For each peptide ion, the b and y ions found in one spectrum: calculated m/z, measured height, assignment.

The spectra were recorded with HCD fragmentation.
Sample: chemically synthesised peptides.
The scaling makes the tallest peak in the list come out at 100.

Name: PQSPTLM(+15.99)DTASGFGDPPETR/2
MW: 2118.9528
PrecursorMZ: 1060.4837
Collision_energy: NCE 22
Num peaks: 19
226.119 3 b(2)
276.167 3 y(2)
313.151 5 b(3)
599.315 100 y(5)
624.335 2 b(6)
771.371 4 b(7)
886.398 5 b(8)
904.412 7 y(17)++
947.928 10 y(18)++
975.453 2 y(9)
1058.482 2 b(10)
1062.485 3 y(10)
1145.514 2 b(11)
1234.570 4 y(12)
1349.604 5 b(13)
1496.632 2 y(14)
1521.653 70 b(15)
1807.817 4 y(17)
1894.849 2 y(18)

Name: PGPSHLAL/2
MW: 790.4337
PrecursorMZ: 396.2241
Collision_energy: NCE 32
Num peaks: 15
132.102 17 y(1)
155.081 17 b(2)
203.139 15 y(2)
238.616 41 b(5)++
295.158 29 b(6)++
319.187 1 y(6)++
330.677 11 b(7)++
339.166 5 b(4)
453.282 5 y(4)
476.225 100 b(5)
540.314 1 y(5)
589.309 9 b(6)
637.367 5 y(6)
660.346 3 b(7)
694.388 15 y(7)

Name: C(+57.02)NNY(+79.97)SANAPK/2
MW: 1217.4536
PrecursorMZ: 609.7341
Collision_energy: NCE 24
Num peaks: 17
147.113 3 y(1)
244.166 100 y(2)
275.081 53 b(2)
315.203 30 y(3)
389.124 14 b(3)
429.246 12 y(4)
472.697 12 y(8)++
500.283 17 y(5)
529.719 13 y(9)++
587.315 51 y(6)
632.153 22 b(4)
790.223 3 b(6)
830.344 41 y(7)
904.266 7 b(7)
944.387 83 y(8)
975.303 29 b(8)
1058.430 11 y(9)

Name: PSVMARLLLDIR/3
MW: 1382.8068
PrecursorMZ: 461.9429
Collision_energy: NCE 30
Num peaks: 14
175.119 8 y(1)
185.092 11 b(2)
284.160 2 b(3)
288.203 100 y(2)
321.673 1 b(6)++
434.757 1 b(8)++
485.314 1 y(8)++
516.314 3 y(4)
548.813 8 b(10)++
550.834 15 y(9)++
600.368 27 y(10)++
629.398 1 y(5)
643.884 73 y(11)++
742.482 1 y(6)

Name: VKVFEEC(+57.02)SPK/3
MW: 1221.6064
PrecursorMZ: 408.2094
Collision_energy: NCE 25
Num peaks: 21
147.113 7 y(1)
228.171 17 b(2)
244.166 40 y(2)
246.118 10 y(4)++
302.179 8 b(5)++
310.639 2 y(5)++
327.239 6 b(3)
331.198 32 y(3)
366.700 5 b(6)++
448.695 5 y(7)++
474.307 6 b(4)
491.228 66 y(4)
498.229 3 y(8)++
562.276 100 y(9)++
603.350 12 b(5)
620.271 50 y(5)
732.393 4 b(6)
749.313 18 y(6)
896.382 16 y(7)
979.455 1 b(8)
995.450 6 y(8)

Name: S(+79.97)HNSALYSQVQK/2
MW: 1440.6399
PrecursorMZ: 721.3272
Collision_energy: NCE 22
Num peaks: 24
147.113 27 y(1)
275.171 36 y(2)
305.065 78 b(2)
374.240 23 y(3)
419.107 35 b(3)
502.298 19 y(4)
506.139 24 b(4)
534.711 4 b(9)++
577.177 37 b(5)
584.245 4 b(10)++
589.330 75 y(5)
637.828 19 y(11)++
648.274 6 b(11)++
690.261 52 b(6)
752.394 100 y(6)
853.324 42 b(7)
865.478 70 y(7)
936.515 43 y(8)
940.356 8 b(8)
1023.547 77 y(9)
1068.415 11 b(9)
1137.590 69 y(10)
1167.483 26 b(10)
1295.542 18 b(11)

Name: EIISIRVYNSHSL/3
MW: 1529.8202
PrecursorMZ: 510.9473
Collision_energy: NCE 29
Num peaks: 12
110.071 6 imm(H)
219.134 3 y(2)
243.134 7 b(2)
356.193 2 y(3)
443.225 2 y(4)
488.254 11 y(8)++
544.796 15 y(9)++
557.268 2 y(5)
588.312 100 y(10)++
644.854 45 y(11)++
701.396 2 y(12)++
720.331 2 y(6)

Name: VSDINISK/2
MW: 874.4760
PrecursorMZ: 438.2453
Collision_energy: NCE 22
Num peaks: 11
147.113 1 y(1)
187.108 27 b(2)
234.145 5 y(2)
302.135 4 b(3)
347.229 2 y(3)
388.711 3 y(7)++
415.219 1 b(4)
461.272 7 y(4)
574.356 10 y(5)
689.383 71 y(6)
776.415 100 y(7)